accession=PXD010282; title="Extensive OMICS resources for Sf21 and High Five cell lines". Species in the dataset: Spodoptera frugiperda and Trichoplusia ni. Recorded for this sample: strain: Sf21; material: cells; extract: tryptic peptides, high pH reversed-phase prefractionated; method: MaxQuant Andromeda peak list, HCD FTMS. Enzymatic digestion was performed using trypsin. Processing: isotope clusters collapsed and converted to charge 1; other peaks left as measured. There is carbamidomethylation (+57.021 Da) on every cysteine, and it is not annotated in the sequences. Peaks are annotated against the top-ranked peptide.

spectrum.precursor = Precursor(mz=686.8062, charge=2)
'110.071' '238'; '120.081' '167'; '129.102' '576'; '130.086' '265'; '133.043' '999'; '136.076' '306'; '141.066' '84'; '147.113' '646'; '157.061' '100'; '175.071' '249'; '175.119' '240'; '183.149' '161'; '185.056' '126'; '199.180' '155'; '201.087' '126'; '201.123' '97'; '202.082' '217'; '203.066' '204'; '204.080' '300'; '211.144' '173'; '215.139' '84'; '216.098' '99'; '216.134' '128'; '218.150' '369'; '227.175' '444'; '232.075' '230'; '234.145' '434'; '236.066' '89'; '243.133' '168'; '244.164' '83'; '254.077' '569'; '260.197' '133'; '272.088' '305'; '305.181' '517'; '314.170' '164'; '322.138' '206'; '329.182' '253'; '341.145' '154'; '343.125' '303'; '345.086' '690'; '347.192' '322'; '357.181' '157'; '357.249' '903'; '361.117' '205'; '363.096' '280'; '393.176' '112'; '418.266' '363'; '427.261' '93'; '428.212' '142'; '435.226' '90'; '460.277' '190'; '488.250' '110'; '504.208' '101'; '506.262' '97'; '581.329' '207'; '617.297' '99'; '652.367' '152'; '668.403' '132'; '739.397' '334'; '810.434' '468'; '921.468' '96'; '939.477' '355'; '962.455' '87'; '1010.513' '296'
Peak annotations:
y1 147.113
y2 234.145
y3 305.181
y4 418.266
y5 581.329
y6 652.367
y7 739.397
y8 810.434
y9 939.477
y10 1010.513
b2 203.066
b3 363.096
y1-H2O 129.102
y1-NH3 130.086
y2-H2O 216.134
y9-H2O 921.468
b2-H2O 185.056
b3-H2O 345.086
a2 175.071
int(SAY) 322.138
int(CAE) 361.117
int(ASAY) 393.176
int(SAYL) 435.226
imm C(cam) 133.043
imm Y 136.076
Plausible peptides:
1) DSCAEASAYLASK (confident)
Formula: C56H89N15O23S | Calculated mass: 1371.5976 Da | Backbone bonds with an ion: 11 of 12 | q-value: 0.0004 | Neutral mass: 1371.598 Da | Order taken from the database: D1-S2